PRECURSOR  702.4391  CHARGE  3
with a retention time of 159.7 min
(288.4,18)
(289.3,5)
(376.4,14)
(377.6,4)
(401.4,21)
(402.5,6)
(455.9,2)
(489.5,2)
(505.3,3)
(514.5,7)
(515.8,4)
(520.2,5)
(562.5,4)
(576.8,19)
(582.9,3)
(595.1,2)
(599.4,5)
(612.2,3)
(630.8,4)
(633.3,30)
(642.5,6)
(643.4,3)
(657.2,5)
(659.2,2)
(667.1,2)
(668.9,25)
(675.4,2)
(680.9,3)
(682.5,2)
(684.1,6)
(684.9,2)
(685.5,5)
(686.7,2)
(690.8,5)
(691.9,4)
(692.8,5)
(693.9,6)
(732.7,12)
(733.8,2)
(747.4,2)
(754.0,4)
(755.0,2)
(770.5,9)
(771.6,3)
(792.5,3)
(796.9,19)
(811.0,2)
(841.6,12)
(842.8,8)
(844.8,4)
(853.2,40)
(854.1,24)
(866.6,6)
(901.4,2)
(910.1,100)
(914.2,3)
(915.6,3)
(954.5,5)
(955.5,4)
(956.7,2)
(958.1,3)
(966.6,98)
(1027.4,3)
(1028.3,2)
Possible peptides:
1) K[TMT6plex]QLPDVQLLAQQLLLR, 0.90
PTMs: a TMT 6/10/11-plex tag on K1 | Chemical formula: C93[13C]4H170N25[15N]O25 | Mass error: +0.9 ppm | Bonds covered: 8 of 15 | From protein: Prostaglandin G/H synthase 1 (Ptgs1, P22437) | Residues: 171-186 | Species: Mus musculus | Observed mass: 2104.295 Da | Order not shown by the fragments: K1-L3, P4-L8, L15-R16
Fragment matches:
  288.4 y2
  401.4 y3
  402.5 y3+i
  514.5 y4
  576.8 b8²⁺
  599.4 b3
  633.3 b9²⁺
  642.5 y5
  643.4 y5+i
  668.9 b10²⁺
  732.7 b11²⁺
  754.0 y13²⁺
  770.5 y6
  771.6 y6+i
  796.9 b12²⁺
  841.6 y7
  853.2 b13²⁺

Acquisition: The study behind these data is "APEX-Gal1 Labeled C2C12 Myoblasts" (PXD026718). Species sampled: Mus musculus. Protease for the digest: trypsin. Measured on Orbitrap Fusion (CID). Fragment tolerance: 0.5 m/z.